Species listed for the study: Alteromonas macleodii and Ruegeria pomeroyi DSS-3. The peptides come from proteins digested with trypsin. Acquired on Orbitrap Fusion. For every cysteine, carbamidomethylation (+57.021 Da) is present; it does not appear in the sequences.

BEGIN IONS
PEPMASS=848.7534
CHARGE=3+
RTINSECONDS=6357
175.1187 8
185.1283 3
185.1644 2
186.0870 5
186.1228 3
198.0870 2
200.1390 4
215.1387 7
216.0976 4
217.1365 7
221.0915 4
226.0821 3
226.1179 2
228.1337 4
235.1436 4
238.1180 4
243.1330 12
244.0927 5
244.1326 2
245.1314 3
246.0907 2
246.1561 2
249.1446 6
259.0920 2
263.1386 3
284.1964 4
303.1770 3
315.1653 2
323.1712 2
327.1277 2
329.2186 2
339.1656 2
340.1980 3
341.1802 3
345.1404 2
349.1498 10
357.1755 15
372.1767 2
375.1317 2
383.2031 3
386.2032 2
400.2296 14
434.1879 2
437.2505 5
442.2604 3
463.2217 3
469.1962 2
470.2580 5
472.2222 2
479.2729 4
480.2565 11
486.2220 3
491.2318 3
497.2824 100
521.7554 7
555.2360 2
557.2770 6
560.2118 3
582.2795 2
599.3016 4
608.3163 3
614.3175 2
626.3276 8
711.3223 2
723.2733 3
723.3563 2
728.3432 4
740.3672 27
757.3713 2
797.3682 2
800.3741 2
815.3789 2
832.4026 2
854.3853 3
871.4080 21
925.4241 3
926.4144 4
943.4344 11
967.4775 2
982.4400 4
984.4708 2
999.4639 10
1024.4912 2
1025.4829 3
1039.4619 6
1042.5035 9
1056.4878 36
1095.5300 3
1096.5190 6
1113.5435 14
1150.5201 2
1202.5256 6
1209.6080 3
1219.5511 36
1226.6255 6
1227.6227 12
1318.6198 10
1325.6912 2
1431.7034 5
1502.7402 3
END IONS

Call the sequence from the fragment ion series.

The neutral mass is 2543.238 Da for the 3+ precursor at m/z 848.7534.

y ladder as read from the C-terminus, with water plus a proton (19.018) as the base:
y1 175.1187: +156.1009 = R
y2 246.1561: +71.0374 = A
y3 303.1770: +57.0209 = G
y4 400.2296: +97.0526 = P
y5 497.2824: +97.0528 = P
y6 626.3276: +129.0452 = E
y7 740.3672: +114.0396 = N
y8 871.4080: +131.0408 = M
y9 999.4639: +128.0559 = Q
y10 1056.4878: +57.0239 = G
y11 1219.5511: +163.0633 = Y
y12 1318.6198: +99.0687 = V
y13 1431.7034: +113.0836 = L/I
y14 1502.7402: +71.0368 = A
Delta mass, final y ion to intact peptide (MH+): 1041.51 = an unresolved gap

b ladder (N-terminus first), start = proton (1.007):
b2 243.1330: +242.1257 = a gap (could be E + L/I, or K + N, in either order)
b3 357.1755: +114.0425 = N
b4 470.2580: +113.0825 = L/I
b5 599.3016: +129.0436 = E
b6 728.3432: +129.0416 = E
b7 815.3789: +87.0357 = S
b8 943.4344: +128.0555 = Q
b9 1042.5035: +99.0691 = V
b10 1113.5435: +71.0400 = A
b11 1226.6255: +113.0820 = L/I
b12 1325.6912: +99.0657 = V

Combined: [242.1257 Da]NLEESQVALVYGQMNEPPGAR. These steps give only the mass of each gap. L = Leu or Ile.

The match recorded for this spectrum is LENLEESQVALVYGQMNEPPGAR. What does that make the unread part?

The gap of 242.1257 is LE, calculated 242.127.
Its calculated mass is 2543.233 Da, and the precursor gives 2543.238.

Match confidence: 99%
Matched peaks:
- y1, 175.1187
- internal-AL, 185.1283
- internal-GQ, 186.0870
- internal-SQ-H2O, 198.0870
- internal-NL-CO, 200.1390
- a2, 215.1387
- internal-SQ, 216.0976
- internal-YG, 221.0915
- internal-EN-H2O, 226.0821
- internal-PGA, 226.1179
- internal-NL, 228.1337
- internal-VY-CO, 235.1436
- b2, 243.1330
- internal-EN, 244.0927
- internal-MN, 246.0907
- y2, 246.1561
- y5 2+, 249.1446
- internal-EE, 259.0920
- internal-VY, 263.1386
- internal-VAL, 284.1964
- y3, 303.1770
- internal-SQV, 315.1653
- internal-PPGA, 323.1712
- internal-ESQ-H2O, 327.1277
- b3-H2O, 339.1656
- internal-ESQ, 345.1404
- internal-YGQ, 349.1498
- b3, 357.1755
- internal-LEE, 372.1767
- internal-MNE, 375.1317
- y4-NH3, 383.2031
- internal-SQVA, 386.2032
- y4, 400.2296
- b4, 470.2580
- y5-NH3, 480.2565
- internal-ENLE, 486.2220
- y9-H2O 2+, 491.2318
- y5, 497.2824
- b5-NH3, 582.2795
- b5, 599.3016
- y6-H2O, 608.3163
- y6, 626.3276
- b6-NH3, 711.3223
- b6, 728.3432
- y7, 740.3672
- b7-H2O, 797.3682
- b7, 815.3789
- y8-NH3, 854.3853
- y8, 871.4080
- b8-H2O, 925.4241
- b8-NH3, 926.4144
- b8, 943.4344
- y9-NH3, 982.4400
- y9, 999.4639
- b9-H2O, 1024.4912
- b9-NH3, 1025.4829
- y10-NH3, 1039.4619
- b9, 1042.5035
- y10, 1056.4878
- b10-H2O, 1095.5300
- b10-NH3, 1096.5190
- b10, 1113.5435
- y11-NH3, 1202.5256
- b11-NH3, 1209.6080
- y11, 1219.5511
- b11, 1226.6255
- y12, 1318.6198
- b12, 1325.6912
- y13, 1431.7034
- y14, 1502.7402